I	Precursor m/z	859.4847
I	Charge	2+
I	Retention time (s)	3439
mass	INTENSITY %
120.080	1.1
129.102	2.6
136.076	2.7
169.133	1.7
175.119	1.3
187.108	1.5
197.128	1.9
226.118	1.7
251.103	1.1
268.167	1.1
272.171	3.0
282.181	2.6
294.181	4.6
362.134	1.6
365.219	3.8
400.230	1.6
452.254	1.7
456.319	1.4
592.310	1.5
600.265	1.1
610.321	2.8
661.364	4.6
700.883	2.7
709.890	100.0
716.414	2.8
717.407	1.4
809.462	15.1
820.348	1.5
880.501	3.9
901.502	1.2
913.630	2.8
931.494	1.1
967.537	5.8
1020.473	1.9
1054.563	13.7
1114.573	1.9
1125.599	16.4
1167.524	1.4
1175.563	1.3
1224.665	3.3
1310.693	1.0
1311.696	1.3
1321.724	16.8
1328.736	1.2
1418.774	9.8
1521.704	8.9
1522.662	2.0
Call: VSIPPVASSAPQALQPR, 99%
Modified residues: none | Molecular formula: C76H128N22O23 | Theoretical neutral mass: 1716.9523 Da | Precursor error: +1.5 ppm | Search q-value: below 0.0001 | From protein: Spindle pole body component (SMACR_01693, A0A8S9A4K5) | Location: 103-119 | Species: Sordaria macrospora | Residues whose order the peaks leave open: V1-S2, P11-L14
Peak annotations: 169.133 internal PV-CO, 175.119 y1, 187.108 b2, 197.128 internal PV, 226.118 internal PQ, 268.167 internal PVA, 272.171 y2, 282.181 b3-H2O, 294.181 internal PPV, 365.219 internal PPVA, 400.230 y3, 452.254 internal PPVAS, 661.364 y13++, 700.883 y14-H2O++, 709.890 y14++, 809.462 y7, 880.501 y8, 967.537 y9, 1054.563 y10, 1125.599 y11, 1224.665 y12, 1321.724 y13, 1418.774 y14

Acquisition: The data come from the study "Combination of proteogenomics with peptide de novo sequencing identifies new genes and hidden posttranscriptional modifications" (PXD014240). The sample analysed here came from Sordaria macrospora. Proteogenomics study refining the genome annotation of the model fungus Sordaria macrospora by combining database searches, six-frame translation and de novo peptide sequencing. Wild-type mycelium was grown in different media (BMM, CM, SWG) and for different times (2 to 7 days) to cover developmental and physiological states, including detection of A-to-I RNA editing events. Recorded for this sample: strain: R19027 (wild type); genotype: wild type; genome: PRJNA391581; material: mycelium; time: 7 days; medium: BMM liquid medium; method: trypsin digestion, pH 8. For digestion, trypsin was used.